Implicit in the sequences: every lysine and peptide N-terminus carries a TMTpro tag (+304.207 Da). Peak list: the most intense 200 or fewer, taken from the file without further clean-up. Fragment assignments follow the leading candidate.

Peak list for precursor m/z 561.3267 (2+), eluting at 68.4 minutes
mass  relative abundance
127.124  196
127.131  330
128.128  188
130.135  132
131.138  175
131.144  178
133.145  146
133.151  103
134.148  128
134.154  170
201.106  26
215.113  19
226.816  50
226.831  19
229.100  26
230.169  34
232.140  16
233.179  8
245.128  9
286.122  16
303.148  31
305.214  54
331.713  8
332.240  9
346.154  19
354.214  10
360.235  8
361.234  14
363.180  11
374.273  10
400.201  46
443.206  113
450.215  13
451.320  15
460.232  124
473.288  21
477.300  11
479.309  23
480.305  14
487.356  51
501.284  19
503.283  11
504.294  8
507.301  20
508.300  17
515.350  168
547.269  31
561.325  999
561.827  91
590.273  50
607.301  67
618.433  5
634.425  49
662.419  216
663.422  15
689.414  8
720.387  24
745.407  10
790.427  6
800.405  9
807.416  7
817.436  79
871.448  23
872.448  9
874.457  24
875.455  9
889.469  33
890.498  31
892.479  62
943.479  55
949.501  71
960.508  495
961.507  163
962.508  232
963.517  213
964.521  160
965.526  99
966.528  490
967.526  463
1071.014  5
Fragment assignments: [(127.124, "reporter ion"), (127.131, "reporter ion"), (128.128, "reporter ion"), (130.135, "reporter ion"), (131.138, "reporter ion"), (131.144, "reporter ion"), (133.145, "reporter ion"), (133.151, "reporter ion"), (134.148, "reporter ion"), (134.154, "reporter ion"), (215.113, "y2-NH3"), (232.140, "y2"), (286.122, "internal PMG"), (305.214, "intact tag"), (346.154, "y3-NH3"), (363.180, "y3"), (374.273, "a1"), (443.206, "y4-NH3"), (460.232, "y4"), (487.356, "a2"), (515.350, "b2"), (561.325, "parent 2+"), (561.827, "parent 2+ M+1"), (590.273, "y5-NH3"), (607.301, "y5"), (634.425, "a3"), (662.419, "b3"), (663.422, "b3 M+1"), (720.387, "y6")]
ID: PIFPMGR - very strong, 99%
Mods: only the fixed ones
Molecular formula: C46[13C]7H85N11[15N]2O11S
Theoretical neutral mass: 1120.6388 Da
Observed mass: 1120.639 Da
Residues the ladder does not order: G6-R7

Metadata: The protease here was trypsin. The experiment used Orbitrap Fusion Lumos as its mass spectrometer.